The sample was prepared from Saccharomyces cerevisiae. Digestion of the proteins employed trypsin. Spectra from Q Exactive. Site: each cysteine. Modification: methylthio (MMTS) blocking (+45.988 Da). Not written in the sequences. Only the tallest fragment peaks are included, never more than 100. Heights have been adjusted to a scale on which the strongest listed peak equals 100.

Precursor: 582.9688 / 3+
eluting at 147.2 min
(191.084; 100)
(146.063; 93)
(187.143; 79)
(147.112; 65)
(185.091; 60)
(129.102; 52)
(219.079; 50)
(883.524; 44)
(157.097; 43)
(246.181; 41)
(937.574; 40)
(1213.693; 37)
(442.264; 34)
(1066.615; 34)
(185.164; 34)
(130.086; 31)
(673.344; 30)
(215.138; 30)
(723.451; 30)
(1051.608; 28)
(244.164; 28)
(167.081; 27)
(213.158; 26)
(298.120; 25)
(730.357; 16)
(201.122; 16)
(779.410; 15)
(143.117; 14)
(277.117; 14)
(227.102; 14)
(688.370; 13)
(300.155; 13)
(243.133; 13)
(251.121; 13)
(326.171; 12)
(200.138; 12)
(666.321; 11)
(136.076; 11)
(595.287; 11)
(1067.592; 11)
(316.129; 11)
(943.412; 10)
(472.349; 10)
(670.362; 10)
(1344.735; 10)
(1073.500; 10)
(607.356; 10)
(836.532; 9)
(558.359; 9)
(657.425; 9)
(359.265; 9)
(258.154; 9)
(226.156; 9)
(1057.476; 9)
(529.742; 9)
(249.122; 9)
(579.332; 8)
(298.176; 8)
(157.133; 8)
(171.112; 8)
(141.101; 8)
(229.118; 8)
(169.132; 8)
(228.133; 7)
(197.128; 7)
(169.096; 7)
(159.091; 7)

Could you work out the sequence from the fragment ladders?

The neutral mass of the precursor (m/z 582.9688, 3+) is 1745.885 Da.

y series read C-terminus first; origin at water plus a proton (19.018):
y1 147.112: +128.094 = K
y2 246.181: +99.069 = V
y3 359.265: +113.084 = L/I
y4 472.349: +113.084 = L/I
y6 723.451: +251.102 = a gap that could be H + N
y7 836.532: +113.081 = L/I
y8 937.574: +101.042 = T
y9 1066.615: +129.041 = E
y10 1213.693: +147.078 = F
y11 1344.735: +131.042 = M
What remains between the final y ion and the whole peptide (MH+)? 402.16 = residues left unassigned

b fragments, read from the N-terminus, starting with one proton (1.007):
b2 219.079: +218.072 = a gap that could be A + M(+15.99), or M + S
b3 316.129: +97.050 = P

b 316.129 plus y 1344.735 differs from the neutral mass plus two protons by 87.04 = S

That gives [gap 218.072]PSMFETL[gap 251.102]LLVK; these steps do not settle the rest. Read L as L or I.

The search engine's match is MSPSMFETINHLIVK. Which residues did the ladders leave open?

Gap 218.072 -> MS (218.073)
Gap 251.102 -> NH (251.102)
Total: 1745.884 Da calculated, 1745.885 Da from the precursor.

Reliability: 99%
Interpreted peaks: 191.084 a2; 147.112 y1; 129.102 y1-H2O; 219.079 b2; 246.181 y2; 937.574 y8; 1213.693 y10; 1066.615 y9; 130.086 y1-NH3; 723.451 y6; 298.120 b3-H2O; 316.129 b3; 472.349 y4; 1344.735 y11; 607.356 y10(2+); 836.532 y7; 359.265 y3